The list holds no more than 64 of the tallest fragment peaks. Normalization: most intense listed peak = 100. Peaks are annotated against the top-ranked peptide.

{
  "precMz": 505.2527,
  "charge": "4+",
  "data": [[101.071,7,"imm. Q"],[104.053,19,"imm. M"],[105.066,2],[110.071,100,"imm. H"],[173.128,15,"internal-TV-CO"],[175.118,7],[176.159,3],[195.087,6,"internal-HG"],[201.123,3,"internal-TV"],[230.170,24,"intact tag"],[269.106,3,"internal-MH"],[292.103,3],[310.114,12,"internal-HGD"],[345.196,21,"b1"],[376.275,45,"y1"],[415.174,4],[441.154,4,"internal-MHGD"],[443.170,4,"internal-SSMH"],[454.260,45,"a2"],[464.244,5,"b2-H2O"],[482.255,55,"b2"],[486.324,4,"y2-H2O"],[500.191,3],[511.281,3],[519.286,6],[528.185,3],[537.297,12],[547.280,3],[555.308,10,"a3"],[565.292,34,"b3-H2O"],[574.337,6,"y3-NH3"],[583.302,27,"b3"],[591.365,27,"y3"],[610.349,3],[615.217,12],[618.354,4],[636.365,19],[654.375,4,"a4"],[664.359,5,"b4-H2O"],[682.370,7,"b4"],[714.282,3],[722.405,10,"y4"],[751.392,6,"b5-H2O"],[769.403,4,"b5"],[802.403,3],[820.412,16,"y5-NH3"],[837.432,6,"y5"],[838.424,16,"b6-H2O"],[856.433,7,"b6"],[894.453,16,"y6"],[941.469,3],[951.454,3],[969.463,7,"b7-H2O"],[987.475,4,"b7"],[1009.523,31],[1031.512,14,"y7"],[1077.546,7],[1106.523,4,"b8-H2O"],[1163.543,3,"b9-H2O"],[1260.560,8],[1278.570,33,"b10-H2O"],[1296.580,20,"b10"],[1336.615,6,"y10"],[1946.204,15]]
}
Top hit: [TMT6plex]-DHTVSSMHGDMSQK[TMT6plex] (99%)
Calculated monoisotopic mass: 2016.9763 Da; Bonds covered: 12 of 13; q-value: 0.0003; From protein: RNA helicase (NEMVEDRAFT_v1g236625, A7RTJ5); Measured neutral mass: 2016.982 Da; Residues the ladder does not order: S12-Q13

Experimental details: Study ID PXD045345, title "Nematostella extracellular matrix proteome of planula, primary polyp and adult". This sample is of Nematostella vectensis origin. Recorded for this sample: material: decellularized mesoglea (extracellular matrix). The enzyme used for digestion was trypsin. Analysis was carried out on Q Exactive.